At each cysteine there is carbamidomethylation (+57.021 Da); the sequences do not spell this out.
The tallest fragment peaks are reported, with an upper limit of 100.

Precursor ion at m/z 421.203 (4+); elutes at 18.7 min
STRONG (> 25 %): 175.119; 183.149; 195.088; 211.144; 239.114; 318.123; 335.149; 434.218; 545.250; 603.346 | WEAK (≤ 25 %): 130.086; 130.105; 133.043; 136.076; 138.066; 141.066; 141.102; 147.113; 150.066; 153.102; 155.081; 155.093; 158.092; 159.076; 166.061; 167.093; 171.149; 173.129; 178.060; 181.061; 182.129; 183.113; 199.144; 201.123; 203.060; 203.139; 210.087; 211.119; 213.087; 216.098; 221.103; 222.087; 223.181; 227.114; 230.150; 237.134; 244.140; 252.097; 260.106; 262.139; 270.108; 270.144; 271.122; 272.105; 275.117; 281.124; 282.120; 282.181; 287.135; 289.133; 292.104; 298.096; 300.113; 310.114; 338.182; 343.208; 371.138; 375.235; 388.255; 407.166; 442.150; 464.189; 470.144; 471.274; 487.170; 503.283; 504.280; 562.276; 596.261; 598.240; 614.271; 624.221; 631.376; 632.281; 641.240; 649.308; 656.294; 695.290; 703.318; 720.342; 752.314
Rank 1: GPDGHCKPLASQVCR
Estimated probability: 0.99
PTMs: only the fixed ones | Molecular formula: C68H112N24O22S2 | Calculated mass: 1680.7824 Da | Intensity explained: 64% | Bond coverage: 11 of 14 | Protein: Coagulation factor XII (F12, F7DGR1) | Protein positions: 165-179 | Order not shown by the fragments: G1-P2, G4-H5, P8-L9
Explained peaks:
  133.043 imm C(cam)
  141.066 internal AS-H2O
  155.081 b2+
  158.092 y1-NH3+
  159.076 internal AS
  167.093 internal GH-CO
  175.119 y1+
  183.149 internal PL-CO
  195.088 internal GH
  211.144 internal PL
  213.087 internal PD
  216.098 internal SQ
  252.097 b3-H2O+
  260.106 internal VC
  270.108 b3+
  282.181 internal PLA
  287.135 internal ASQ
  289.133 internal CK
  298.096 internal HC
  310.114 internal DGH
  318.123 y2-NH3+
  335.149 y2+
  407.166 internal PDGH
  434.218 y3+
  464.189 b5+
  470.144 internal DGHC
  545.250 y4-NH3+
  562.276 y4+
  624.221 b6+
  632.281 y5-NH3+
  649.308 y5+
  695.290 internal PDGHCK
  703.318 y6-NH3+
  720.342 y6+
  752.314 b7+

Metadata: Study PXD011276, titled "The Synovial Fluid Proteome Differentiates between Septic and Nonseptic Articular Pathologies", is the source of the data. The biological material was derived from Equus caballus. Sample details: material: synovial fluid; health: healthy; collection: post mortem, abattoir; extract: ProteoMiner low-abundance protein enrichment, on-bead tryptic digest. Proteins were digested with trypsin. Which instrument? Q Exactive.